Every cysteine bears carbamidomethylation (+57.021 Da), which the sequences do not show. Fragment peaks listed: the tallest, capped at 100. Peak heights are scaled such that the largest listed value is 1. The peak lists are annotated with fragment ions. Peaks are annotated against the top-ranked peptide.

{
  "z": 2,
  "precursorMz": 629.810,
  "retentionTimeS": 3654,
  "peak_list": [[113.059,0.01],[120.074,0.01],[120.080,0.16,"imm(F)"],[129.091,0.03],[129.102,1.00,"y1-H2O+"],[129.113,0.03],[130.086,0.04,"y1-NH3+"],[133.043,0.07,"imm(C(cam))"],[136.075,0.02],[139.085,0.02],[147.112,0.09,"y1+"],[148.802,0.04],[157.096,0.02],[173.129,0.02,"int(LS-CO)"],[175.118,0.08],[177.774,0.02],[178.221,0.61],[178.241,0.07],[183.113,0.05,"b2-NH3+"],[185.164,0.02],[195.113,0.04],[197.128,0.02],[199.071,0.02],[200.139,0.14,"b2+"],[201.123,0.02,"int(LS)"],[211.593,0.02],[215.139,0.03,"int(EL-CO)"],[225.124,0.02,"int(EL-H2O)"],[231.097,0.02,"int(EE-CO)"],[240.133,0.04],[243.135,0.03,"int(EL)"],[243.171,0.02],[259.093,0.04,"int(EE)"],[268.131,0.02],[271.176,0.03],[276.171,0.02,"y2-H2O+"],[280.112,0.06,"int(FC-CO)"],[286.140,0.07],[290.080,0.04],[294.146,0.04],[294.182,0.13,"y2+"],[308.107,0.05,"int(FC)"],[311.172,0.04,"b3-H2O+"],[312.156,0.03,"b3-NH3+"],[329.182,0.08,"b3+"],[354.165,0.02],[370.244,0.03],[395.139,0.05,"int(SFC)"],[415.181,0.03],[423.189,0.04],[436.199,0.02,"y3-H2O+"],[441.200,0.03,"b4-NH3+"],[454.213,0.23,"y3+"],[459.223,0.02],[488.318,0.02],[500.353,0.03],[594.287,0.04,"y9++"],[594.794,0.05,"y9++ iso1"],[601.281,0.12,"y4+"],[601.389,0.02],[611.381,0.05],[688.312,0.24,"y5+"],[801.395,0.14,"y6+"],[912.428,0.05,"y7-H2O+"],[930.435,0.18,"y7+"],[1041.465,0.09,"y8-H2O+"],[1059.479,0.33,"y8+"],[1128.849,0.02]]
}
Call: AKEELSFCFK
Match probability: 99%
Elemental formula: C57H87N13O17S
Monoisotopic mass: 1257.6064 Da
Intensity explained: 69%
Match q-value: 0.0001
Order not shown by the fragments: none

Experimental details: The specimen is from Arabidopsis thaliana. enzyme=trypsin. Acquired with HCD fragmentation.